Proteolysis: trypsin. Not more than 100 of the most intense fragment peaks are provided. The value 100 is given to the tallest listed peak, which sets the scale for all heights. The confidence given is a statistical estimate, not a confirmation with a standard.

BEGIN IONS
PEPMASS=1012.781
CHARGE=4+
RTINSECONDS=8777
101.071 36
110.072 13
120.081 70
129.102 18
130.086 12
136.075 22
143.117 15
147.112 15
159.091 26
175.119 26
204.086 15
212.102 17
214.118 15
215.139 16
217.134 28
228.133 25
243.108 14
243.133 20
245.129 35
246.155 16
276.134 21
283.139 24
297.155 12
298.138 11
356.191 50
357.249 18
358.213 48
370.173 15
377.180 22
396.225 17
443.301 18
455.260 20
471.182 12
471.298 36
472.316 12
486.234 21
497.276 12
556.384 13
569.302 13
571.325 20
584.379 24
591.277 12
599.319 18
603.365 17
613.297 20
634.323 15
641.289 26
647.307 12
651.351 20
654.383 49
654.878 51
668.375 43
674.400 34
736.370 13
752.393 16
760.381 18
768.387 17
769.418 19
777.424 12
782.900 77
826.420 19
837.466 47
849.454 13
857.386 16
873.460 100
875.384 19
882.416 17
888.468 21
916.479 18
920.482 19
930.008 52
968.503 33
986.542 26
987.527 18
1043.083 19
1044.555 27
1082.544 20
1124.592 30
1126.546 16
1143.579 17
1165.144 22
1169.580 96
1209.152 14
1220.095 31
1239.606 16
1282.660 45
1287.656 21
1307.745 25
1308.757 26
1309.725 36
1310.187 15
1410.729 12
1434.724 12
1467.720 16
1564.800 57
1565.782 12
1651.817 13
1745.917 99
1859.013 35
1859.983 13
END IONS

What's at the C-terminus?
The residue is lysine (K).

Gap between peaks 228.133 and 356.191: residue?
A residue mass of 128.059, that of glutamine (Q), matches the observed gap of 128.058.

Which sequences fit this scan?
LNQVNVTFQVDTASDSPFLILPLTFYHVVDETSPLK - secure

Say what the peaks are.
[(147.11, "y1 +K"), (357.25, "y3 +PL"), (888.47, "y8"), (987.53, "y9 +V"), (1124.59, "y10 +H"), (1287.66, "y11 +Y"), (1434.72, "y12 +F"), (768.39, "y13^2+ +T"), (1745.92, "y15 +PL"), (873.46, "y15^2+"), (1859.01, "y16 +L"), (930.01, "y16^2+"), (986.54, "y17^2+ +I"), (1043.08, "y18^2+ +L"), (1165.14, "y20^2+ +PF"), (228.13, "b2 +LN"), (356.19, "b3 +Q"), (455.26, "b4 +V"), (569.30, "b5 +N"), (668.38, "b6 +V"), (769.42, "b7 +T"), (916.48, "b8 +F"), (1044.56, "b9 +Q"), (129.10, "y1-18"), (130.09, "y1-17"), (651.35, "b6-17"), (752.39, "b7-17"), (358.21, "int PFL"), (377.18, "int TFQ"), (471.30, "int PFLI"), (584.38, "int PFLIL"), (101.07, "immonium Q"), (110.07, "immonium H"), (120.08, "immonium F"), (136.08, "immonium Y")]
Likely interfering peptide: EIIGWPGGSGDGIFSPGGAISNMYAMLIAR (3+), giving y1 175.12, b2 243.13, y2 246.16, b5 599.32, y5 603.37, y6 674.40, y7 837.47, y8 968.50, y9 1082.54, y10 1169.58, b13 1239.61, y11 1282.66, y13 1410.73, y15 1564.80, y16 1651.82